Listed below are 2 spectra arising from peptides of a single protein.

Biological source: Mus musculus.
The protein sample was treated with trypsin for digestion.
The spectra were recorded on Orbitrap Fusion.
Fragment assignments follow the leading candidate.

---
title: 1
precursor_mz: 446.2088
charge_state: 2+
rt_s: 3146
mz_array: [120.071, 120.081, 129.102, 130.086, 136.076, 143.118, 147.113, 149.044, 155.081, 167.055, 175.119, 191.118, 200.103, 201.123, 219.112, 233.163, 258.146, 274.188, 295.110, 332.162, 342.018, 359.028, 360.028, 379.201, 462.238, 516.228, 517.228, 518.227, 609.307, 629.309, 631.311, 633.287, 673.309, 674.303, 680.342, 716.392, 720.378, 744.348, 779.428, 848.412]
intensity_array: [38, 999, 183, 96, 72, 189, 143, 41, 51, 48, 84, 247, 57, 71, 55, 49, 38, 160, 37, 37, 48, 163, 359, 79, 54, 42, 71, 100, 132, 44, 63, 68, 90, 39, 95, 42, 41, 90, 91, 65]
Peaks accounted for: y1+ +K at 147.113, y3+ +TM at 379.201, y5+ +FM[Oxidation] at 673.309, y6+ +A at 744.348, b2+ +FA at 219.112, y1-H2O+ at 129.102, y1-NH3+ at 130.086, y4-CH4SO+ at 462.238, y5-CH4SO+ at 609.307, y6-CH4SO+ at 680.342, a2+ at 191.118, internal FM[Oxidation] at 295.110, Imm-F at 120.081
First choice: FAFM[Oxidation]TMK, strong, 95%

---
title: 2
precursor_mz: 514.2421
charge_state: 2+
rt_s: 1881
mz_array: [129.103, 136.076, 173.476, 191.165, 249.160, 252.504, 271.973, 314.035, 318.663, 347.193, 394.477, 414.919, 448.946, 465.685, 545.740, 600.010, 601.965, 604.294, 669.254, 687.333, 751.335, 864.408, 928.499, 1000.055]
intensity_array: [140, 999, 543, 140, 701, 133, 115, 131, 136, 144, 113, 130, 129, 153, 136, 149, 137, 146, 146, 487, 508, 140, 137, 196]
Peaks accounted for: y3+ +AEK at 347.193, y5+ +QE at 604.294, y6+ +M[Oxidation] at 751.335, y7+ +L at 864.408, y1-H2O+ at 129.103, y6-CH4SO+ at 687.333, a2+ at 249.160, Imm-Y at 136.076
First choice: YLM[Oxidation]QEAEK, very strong, 99%

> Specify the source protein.
Cytochrome P450 3A41 (Cyp3a41a, Q9JMA7).

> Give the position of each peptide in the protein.
YLMQEAEK (159-166), FAFMTMK (448-454).

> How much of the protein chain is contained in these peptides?
That is 15 of 504 residues, so 3%.